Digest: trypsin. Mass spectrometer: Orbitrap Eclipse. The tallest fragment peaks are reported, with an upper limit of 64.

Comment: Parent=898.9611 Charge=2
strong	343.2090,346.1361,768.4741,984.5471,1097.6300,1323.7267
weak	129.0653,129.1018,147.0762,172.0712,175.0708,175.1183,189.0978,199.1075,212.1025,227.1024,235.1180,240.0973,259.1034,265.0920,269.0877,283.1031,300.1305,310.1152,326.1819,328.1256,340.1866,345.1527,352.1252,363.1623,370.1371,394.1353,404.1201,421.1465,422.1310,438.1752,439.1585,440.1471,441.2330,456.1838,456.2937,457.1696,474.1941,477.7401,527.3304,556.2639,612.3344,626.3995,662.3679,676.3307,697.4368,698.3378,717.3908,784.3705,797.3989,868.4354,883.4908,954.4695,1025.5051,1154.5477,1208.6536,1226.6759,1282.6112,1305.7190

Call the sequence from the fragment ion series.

Neutral precursor mass: 1795.908 Da, from m/z 898.9611 at charge 2+.

We read the y series from the C-terminus, starting from water plus a proton (19.018):
y1 175.1183: +156.1005 = R
y3 343.2090: +168.0907 = a gap consistent with A + P
y4 456.2937: +113.0847 = L/I
y5 527.3304: +71.0367 = A
y6 626.3995: +99.0691 = V
y7 697.4368: +71.0373 = A
y8 768.4741: +71.0373 = A
y10 984.5471: +216.0730 = a gap consistent with D + T, or E + S
y11 1097.6300: +113.0829 = L/I
y12 1226.6759: +129.0459 = E
y13 1323.7267: +97.0508 = P
The whole peptide (MH+) lies 473.19 above the last y ion, matching a gap that this step does not resolve

b series, read from the N-terminus, beginning at a proton (1.007):
b2 175.0708: +174.0635 = tentatively S + S
b4 346.1361: +171.0653 = a gap consistent with G + N
b5 474.1941: +128.0580 = Q

These steps get as far as [174.0635][171.0653]QPEL[216.0730]AAVAL[168.0907]R, leaving the gaps open. Each L may be isoleucine.

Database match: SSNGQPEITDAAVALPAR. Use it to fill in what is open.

SS weighs 174.064, for the gap of 174.0635.
NG weighs 171.064, for the gap of 171.0653.
TD weighs 216.075, for the gap of 216.0730.
PA weighs 168.090, for the gap of 168.0907.
Peptide mass: 1795.906 Da (calculated).

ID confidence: almost certain
Peaks accounted for: 147.08 (a2); 172.07 (internal-NG); 175.07 (b2); 175.12 (y1); 199.11 (internal-PE-CO); 227.10 (internal-PE); 259.10 (internal-SNG); 300.13 (internal-NGQ); 326.18 (y3-NH3); 328.13 (b4-H2O); 340.19 (internal-PEI); 343.21 (y3); 346.14 (b4); 441.23 (internal-PEIT); 456.18 (b5-H2O); 456.29 (y4); 457.17 (b5-NH3); 474.19 (b5); 527.33 (y5); 556.26 (internal-PEITD); 626.40 (y6); 662.37 (y13 2+); 697.44 (y7); 717.39 (y14-H2O 2+); 768.47 (y8); 984.55 (y10); 1097.63 (y11); 1208.65 (y12-H2O); 1226.68 (y12); 1305.72 (y13-H2O); 1323.73 (y13)